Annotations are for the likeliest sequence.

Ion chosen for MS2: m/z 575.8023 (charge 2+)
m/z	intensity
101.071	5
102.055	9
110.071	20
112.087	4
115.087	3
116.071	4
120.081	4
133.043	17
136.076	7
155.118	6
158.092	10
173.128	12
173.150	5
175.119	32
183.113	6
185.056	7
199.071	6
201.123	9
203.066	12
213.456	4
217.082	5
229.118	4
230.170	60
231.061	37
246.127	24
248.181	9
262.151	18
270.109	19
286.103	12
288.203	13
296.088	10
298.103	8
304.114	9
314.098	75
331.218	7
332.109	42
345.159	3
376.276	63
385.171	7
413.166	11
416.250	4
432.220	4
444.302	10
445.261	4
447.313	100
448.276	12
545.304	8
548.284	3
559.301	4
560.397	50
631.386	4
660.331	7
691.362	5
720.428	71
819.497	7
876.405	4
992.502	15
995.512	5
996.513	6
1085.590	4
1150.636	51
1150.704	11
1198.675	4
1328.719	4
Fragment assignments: C(cam) immonium at 133.043 | internal TV-CO at 173.128 | internal TV-H2O at 183.113 | internal DT-H2O at 199.071 | internal TV at 201.123 | a2+ at 203.066 | internal DT at 217.082 | tag ion at 230.170 | b2+ at 231.061 | a3+ at 304.114 | b3-H2O+ at 314.098 | b3+ at 332.109 | internal C[Carbamidomethyl]LA at 345.159 | y1+ at 376.276 | b4-H2O+ at 413.166 | y2+ at 447.313 | y3+ at 560.397 | y4+ at 720.428 | y5+ at 819.497
Ranked matches:
#1 DDTVC[Carbamidomethyl]LAK[TMT6plex], probability 99%
Chemical formula: C45[13C]4H84N11[15N]O17S; Precursor mass error: -0.2 ppm; Intensity explained: 59%; Bonds covered: 6 of 7; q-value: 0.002; Residues whose order the peaks leave open: none

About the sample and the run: The sample originates from Homo sapiens. The digesting enzyme was trypsin. Instrument: Q Exactive HF-X. Fragment peaks have been charge-reduced to 1+ wherever their charge could be determined.